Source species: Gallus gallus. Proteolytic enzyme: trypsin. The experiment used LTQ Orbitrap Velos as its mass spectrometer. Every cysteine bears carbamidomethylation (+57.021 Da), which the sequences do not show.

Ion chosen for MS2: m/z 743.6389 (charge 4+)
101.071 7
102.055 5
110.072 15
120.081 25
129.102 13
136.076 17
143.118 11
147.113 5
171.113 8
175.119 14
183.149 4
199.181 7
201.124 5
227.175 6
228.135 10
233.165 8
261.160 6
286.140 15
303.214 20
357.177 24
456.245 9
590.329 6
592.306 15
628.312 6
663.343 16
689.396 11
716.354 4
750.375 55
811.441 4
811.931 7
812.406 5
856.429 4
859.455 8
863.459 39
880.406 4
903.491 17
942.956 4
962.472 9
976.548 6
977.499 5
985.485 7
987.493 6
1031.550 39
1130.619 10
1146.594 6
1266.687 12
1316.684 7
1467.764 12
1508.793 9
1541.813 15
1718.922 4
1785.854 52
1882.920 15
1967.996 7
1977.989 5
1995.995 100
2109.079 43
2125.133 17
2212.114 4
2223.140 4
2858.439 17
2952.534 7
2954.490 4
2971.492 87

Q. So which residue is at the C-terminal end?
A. R, arginine.

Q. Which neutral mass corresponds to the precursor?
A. The m/z less the proton mass (1.00728), all multiplied by 4, is 2970.526 Da.

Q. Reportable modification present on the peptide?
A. Nope.

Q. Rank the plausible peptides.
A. LPGHAGSVNELAFHPEEPIILSASSDKR
Estimated probability: 0.99
Could also be: none close

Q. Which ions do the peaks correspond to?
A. {"175.12": "y1", "303.21": "y2", "592.31": "y5", "663.34": "y6", "750.38": "y7", "863.46": "y8", "976.55": "y9", "1541.81": "y14", "2858.44": "y27", "962.47": "b10", "1146.59": "b12", "1785.85": "b17", "1882.92": "b18", "628.31": "b18³⁺", "1996.00": "b19", "2109.08": "b20", "1977.99": "b19-H2O", "183.15": "a2", "1968.00": "a19", "199.18": "internal-II-CO", "201.12": "internal-LS", "227.18": "internal-II", "357.18": "internal-NEL", "456.25": "internal-VNEL", "102.06": "immonium E", "110.07": "immonium H", "120.08": "immonium F"}

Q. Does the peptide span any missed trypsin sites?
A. 1: after K27.

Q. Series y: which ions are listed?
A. y1, y2, y5, y6, y7, y8, y9, y14 and y27.

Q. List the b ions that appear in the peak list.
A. b10, b12, b17, b18, b19 and b20.

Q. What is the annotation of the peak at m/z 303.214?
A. The annotation at m/z 303.214 is y2, which stands for the last 2 residues (KR), charge 1+.